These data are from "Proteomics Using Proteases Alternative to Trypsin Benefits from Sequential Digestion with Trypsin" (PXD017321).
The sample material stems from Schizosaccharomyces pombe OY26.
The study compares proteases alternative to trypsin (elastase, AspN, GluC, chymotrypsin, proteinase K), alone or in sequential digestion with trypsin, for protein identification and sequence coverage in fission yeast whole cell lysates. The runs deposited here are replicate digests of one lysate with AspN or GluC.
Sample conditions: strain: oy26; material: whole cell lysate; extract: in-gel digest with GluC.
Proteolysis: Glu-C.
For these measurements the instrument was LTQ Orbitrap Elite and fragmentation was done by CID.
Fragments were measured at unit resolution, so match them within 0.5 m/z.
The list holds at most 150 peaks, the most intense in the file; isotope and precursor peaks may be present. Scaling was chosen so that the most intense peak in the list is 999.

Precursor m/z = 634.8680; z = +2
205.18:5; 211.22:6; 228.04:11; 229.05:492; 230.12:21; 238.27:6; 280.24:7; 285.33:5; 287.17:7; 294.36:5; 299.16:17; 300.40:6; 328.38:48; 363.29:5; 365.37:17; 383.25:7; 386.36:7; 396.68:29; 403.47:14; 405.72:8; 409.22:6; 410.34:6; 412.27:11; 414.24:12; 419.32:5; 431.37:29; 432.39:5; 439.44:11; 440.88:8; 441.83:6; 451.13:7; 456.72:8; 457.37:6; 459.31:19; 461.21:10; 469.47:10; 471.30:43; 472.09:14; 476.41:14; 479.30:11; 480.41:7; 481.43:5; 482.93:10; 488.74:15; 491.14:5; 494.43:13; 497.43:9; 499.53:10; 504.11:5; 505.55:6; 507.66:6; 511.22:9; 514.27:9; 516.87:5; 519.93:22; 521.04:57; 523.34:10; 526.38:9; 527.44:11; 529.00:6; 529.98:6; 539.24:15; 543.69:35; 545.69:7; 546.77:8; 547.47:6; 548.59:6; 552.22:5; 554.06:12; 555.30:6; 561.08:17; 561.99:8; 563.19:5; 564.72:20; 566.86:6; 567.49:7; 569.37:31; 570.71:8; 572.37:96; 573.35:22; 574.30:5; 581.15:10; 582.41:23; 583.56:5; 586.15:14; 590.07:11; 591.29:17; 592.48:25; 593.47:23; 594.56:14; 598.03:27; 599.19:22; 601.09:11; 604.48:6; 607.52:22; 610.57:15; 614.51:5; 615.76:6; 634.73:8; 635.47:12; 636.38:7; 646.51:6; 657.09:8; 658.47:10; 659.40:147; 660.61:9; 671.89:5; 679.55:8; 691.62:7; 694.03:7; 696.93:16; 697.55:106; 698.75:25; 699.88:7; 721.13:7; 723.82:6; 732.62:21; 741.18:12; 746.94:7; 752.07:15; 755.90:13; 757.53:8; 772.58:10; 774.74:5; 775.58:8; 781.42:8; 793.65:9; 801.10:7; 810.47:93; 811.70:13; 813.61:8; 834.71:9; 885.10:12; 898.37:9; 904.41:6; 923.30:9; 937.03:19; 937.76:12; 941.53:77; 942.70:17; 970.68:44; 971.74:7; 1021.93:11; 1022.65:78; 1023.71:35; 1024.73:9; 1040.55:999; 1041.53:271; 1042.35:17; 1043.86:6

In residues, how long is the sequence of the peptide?
12 residues long.

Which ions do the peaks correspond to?
229.05 (y2), 328.38 (y3), 572.37 (y5), 573.35 (y5 iso1), 582.41 (a6), 592.48 (b6-H2O), 659.40 (y6), 697.55 (b7), 810.47 (b8), 941.53 (b9), 942.70 (b9 iso1), 970.68 (y9), 971.74 (y9 iso1), 1022.65 (b10-H2O), 1040.55 (b10)

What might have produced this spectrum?
VQAPTLSIMVPL
Confidence: 99%
Lower-ranked matches: none close

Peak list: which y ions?
y2, y3, y5, y6 and y9.

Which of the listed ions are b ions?
b7, b8, b9 and b10.

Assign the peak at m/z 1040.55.
Peak m/z 1040.55 -> b10: the first 10 residues (VQAPTLSIMV), charge 1+.

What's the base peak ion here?
m/z: 1040.55 | Ion: b10 | Description: the first 10 residues (VQAPTLSIMV), charge 1+